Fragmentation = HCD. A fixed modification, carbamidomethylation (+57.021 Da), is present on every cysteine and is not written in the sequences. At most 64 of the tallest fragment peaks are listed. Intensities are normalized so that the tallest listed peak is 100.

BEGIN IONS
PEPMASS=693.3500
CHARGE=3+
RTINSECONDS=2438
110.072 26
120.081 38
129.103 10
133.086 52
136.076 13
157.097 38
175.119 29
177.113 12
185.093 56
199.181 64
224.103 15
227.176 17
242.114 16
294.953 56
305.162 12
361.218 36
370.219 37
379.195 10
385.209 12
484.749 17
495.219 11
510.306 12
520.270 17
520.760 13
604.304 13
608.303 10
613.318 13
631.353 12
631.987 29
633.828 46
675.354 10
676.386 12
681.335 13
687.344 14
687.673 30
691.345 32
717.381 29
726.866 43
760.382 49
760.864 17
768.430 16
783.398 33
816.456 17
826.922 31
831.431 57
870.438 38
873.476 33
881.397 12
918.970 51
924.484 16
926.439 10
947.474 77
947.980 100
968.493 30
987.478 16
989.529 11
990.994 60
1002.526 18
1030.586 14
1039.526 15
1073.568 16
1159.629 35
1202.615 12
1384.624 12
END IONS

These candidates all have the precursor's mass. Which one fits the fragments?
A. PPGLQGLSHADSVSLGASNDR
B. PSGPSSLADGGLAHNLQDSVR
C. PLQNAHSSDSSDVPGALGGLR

Result: B, PSGPSSLADGGLAHNLQDSVR. A count of matched b and y ions gives 2 for A, 20 for B and 2 for C.

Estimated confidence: almost certain, 99%
Ion assignments: 947.98 -> y19++ iso1; 947.47 -> y19++; 990.99 -> y20++; 831.43 -> y7; 185.09 -> b2; 918.97 -> y18++; 633.83 -> y12++; 726.87 -> y14++; 157.10 -> a2; 870.44 -> y17++; 361.22 -> y3; 783.40 -> y15++; 691.35 -> y13++; 826.92 -> y16++; 687.67 -> p-NH3+++; 968.49 -> y8; 175.12 -> y1; 717.38 -> y6; 631.99 -> y19+++; 110.07 -> imm. H; 520.27 -> y9++; 484.75 -> y8++; 242.11 -> b3; 224.10 -> b3-H2O; 687.34 -> p-H2O+++; 681.34 -> b15++; 604.30 -> y5; 385.21 -> int PSSL; 495.22 -> b6-H2O; 608.30 -> b7-H2O